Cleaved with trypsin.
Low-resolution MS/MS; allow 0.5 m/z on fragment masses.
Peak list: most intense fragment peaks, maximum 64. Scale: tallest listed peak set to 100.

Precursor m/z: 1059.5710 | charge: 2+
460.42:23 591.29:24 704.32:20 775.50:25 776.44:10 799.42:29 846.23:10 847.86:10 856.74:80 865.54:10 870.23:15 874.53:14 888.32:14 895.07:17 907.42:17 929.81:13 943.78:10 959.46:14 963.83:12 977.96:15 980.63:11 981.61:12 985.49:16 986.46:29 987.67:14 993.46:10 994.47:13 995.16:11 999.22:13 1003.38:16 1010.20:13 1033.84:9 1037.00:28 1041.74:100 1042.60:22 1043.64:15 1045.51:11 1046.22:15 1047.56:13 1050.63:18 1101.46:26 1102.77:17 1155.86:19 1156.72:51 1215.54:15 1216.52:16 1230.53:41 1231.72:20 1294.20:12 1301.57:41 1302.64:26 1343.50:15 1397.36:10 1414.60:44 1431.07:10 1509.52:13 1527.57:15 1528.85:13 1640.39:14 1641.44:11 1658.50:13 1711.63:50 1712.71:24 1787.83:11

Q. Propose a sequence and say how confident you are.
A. ASFTPEALAENIVALMEALK (0.90)

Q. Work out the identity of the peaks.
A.
y4: 460.42
y5: 591.29
y6 or b7: 704.32
y7: 775.50
y7 isotope: 776.44
y16²⁺: 856.74
b9-H2O: 870.23
y8: 874.53
b9: 888.32
y18²⁺: 980.63
b10-H2O: 999.22
precursor-H2O²⁺: 1050.63
y10: 1101.46
y11: 1230.53
y11 isotope: 1231.72
y12: 1301.57
y12 isotope: 1302.64
b13: 1343.50
y13 or b14: 1414.60
b15: 1527.57
y16: 1711.63
y16 isotope: 1712.71
b17: 1787.83

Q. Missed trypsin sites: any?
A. Missed sites: 0.

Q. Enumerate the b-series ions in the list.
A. b9, b13, b15 and b17.